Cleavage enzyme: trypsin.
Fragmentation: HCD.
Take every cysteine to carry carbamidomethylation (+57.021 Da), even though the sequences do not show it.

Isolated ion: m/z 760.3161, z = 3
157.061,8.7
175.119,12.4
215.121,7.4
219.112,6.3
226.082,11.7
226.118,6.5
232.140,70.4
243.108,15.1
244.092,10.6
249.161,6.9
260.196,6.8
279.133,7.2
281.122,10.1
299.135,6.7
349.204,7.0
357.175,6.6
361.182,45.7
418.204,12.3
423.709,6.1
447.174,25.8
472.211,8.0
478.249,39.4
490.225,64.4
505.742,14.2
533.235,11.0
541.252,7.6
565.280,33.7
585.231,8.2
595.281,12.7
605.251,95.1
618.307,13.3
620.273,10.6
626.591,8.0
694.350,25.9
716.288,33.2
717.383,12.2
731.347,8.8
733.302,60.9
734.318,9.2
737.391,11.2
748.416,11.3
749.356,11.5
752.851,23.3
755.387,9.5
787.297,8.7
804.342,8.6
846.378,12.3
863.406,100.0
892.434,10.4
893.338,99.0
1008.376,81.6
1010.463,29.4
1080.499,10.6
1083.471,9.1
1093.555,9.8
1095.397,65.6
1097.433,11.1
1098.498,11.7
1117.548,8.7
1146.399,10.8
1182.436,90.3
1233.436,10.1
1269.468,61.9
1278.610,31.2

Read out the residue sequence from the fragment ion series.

For precursor m/z 760.3161 and charge 3+: neutral mass 2277.926 Da.

y ions, from the C-terminus, starting at water plus a proton (19.018):
y1 175.119: +156.101 = R
y2 232.140: +57.021 = G
y3 361.182: +129.042 = E
y4 490.225: +129.043 = E
y5 605.251: +115.026 = D
y6 733.302: +128.051 = Q
y7 893.338: +160.036 = C(+57.02)
y8 1008.376: +115.038 = D
y9 1095.397: +87.021 = S
y10 1182.436: +87.039 = S
y11 1269.468: +87.032 = S
From the final y ion to the whole peptide (MH+): 1009.47 = a gap that this step does not resolve

The b ions, taken from the N-terminus, build up from a proton (1.007):
b(n) 478.249: +477.242 = a gap that this step does not resolve
b(n) 565.280: +87.031 = S
b(n) 749.356: +184.076 = a gap (could be P + S, in either order)
b(n) 863.406: +114.050 = N
b(n) 1010.463: +147.057 = F

So far the sequence reads (477.242 Da)S(184.076 Da)NFSSSDCQDEEGR, with masses in place of the unread parts.

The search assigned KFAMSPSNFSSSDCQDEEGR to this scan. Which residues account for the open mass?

477.242: KFAM, 477.241 by calculation
184.076: PS, 184.085 by calculation
Whole peptide: calculated 2277.927 Da, measured 2277.926.

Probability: 0.99
Fragment assignments:
mz,ion
175.119,y1
219.112,FA internal
232.140,y2
244.092,QD internal
281.122,PSN-H2O internal
299.135,PSN internal
361.182,y3
447.174,y7^2
472.211,y4-H2O
478.249,b4
490.225,y4
505.742,b9^2
533.235,PSNFS internal
565.280,b5
605.251,y5
716.288,y6-NH3
731.347,b7-H2O
733.302,y6
749.356,b7
846.378,b8-NH3
863.406,b8
893.338,y7
1008.376,y8
1010.463,b9
1095.397,y9
1182.436,y10
1269.468,y11